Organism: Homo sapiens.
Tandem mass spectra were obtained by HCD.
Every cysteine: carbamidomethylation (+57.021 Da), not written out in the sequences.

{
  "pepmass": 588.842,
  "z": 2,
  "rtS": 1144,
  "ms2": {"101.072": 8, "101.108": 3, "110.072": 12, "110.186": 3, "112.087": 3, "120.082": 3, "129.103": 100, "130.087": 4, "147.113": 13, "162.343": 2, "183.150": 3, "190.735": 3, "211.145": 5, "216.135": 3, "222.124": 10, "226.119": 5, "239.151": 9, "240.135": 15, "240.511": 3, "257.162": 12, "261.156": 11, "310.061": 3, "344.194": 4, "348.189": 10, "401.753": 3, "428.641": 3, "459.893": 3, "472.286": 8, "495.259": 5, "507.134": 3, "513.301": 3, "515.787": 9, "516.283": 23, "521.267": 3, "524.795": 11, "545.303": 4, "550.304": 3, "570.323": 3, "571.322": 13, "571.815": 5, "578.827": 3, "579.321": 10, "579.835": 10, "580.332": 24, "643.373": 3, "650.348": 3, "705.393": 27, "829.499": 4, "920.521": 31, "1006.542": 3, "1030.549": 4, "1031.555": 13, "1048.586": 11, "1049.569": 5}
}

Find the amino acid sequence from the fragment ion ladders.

In neutral form, the 2+ precursor at m/z 588.842 has a mass of 1175.669 Da.

y ions in order from the C-terminus, measured from water plus a proton (19.018):
y1 147.113: +128.095 = K
y2 261.156: +114.043 = N
y3 348.189: +87.033 = S
y4 495.259: +147.070 = F
y6 705.393: +210.134 = a gap, perhaps L/I + P
y8 920.521: +215.128 = a gap, perhaps K + S
y9 1048.586: +128.065 = Q
Final y -> MH+: 128.09 = K

b-ion ladder, read starting at the N-terminus, from a single proton (1.007):
b2 257.162: +256.155 = a gap, perhaps K + Q
b3 344.194: +87.032 = S
b4 472.286: +128.092 = K
b 829.499: +357.213 = an unassigned stretch
The last b ion falls 329.17 short of MH+ minus water, which corresponds to an unassigned stretch

Combined: KQSK<gap 210.134>FSNK. These steps give only the mass of each gap.

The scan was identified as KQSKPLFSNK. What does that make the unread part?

Gap 210.134 -> PL (210.137)
Whole peptide: calculated 1175.666 Da, measured 1175.669.

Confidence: high
Assigned peaks:
- y1-H2O, 129.10
- y8, 920.52
- y6, 705.39
- precursor-NH3^2, 580.33
- y9-NH3^2, 516.28
- b2-NH3, 240.14
- y9-NH3, 1031.56
- y1, 147.11
- b2, 257.16
- y9, 1048.59
- y2, 261.16
- y9^2, 524.80
- y3, 348.19
- precursor-H2O^2, 579.84
- b9^2, 515.79
- b2-H2O, 239.15
- b4, 472.29
- imm. Q, 101.07
- internal-PL, 211.15
- y4, 495.26
- b7, 829.50
- y1-NH3, 130.09
- b3, 344.19
- internal-PL-CO, 183.15
- imm. F, 120.08
- a1, 101.11
- internal-SK, 216.14